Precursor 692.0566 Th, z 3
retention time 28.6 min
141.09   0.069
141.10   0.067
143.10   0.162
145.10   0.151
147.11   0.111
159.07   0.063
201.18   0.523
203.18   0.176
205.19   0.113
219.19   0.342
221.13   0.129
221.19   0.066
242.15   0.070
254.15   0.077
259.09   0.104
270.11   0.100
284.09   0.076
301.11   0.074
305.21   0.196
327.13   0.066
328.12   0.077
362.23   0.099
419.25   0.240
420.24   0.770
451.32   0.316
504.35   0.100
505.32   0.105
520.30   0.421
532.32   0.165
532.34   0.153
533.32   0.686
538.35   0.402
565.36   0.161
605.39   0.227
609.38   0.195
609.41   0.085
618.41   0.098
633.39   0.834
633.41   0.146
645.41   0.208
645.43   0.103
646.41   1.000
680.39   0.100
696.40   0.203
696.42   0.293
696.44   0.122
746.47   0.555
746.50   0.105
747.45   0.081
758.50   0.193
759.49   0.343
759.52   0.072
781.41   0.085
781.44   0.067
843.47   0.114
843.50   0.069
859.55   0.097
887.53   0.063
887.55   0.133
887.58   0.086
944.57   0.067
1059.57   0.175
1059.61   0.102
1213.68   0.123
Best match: [+304.2054]-GTGLILGTEFTDNK[+304.2054] (prob. 0.99)
Mods: an iTRAQ 8-plex tag on the N-terminus and an iTRAQ 8-plex tag on K14
Theoretical neutral mass: 2073.1567 Da
Precursor error: -4.2 ppm
Share of listed intensity explained: 24%
Cleavages seen: 9 of 13
Measured neutral mass: 2073.148 Da
Stretches of unproven order: T2-G3, G7-F10
Fragment ions: 305.21 cleaved tag; 362.23 b1; 451.32 y1; 520.30 b3; 565.36 y2; 605.39 a4; 633.39 b4; 680.39 y3; 746.47 b5; 781.44 y4; 859.55 b6

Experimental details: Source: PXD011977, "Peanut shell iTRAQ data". Sample origin: Arachis hypogaea. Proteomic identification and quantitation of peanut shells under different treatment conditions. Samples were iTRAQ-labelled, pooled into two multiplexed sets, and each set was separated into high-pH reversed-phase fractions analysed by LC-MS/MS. Conditions of this sample: run type: fraction series; material: shell; extract: high-pH reversed-phase peptide fraction; itraq channels: mixed treatment conditions. Digestion: trypsin. The data come from TripleTOF 5600.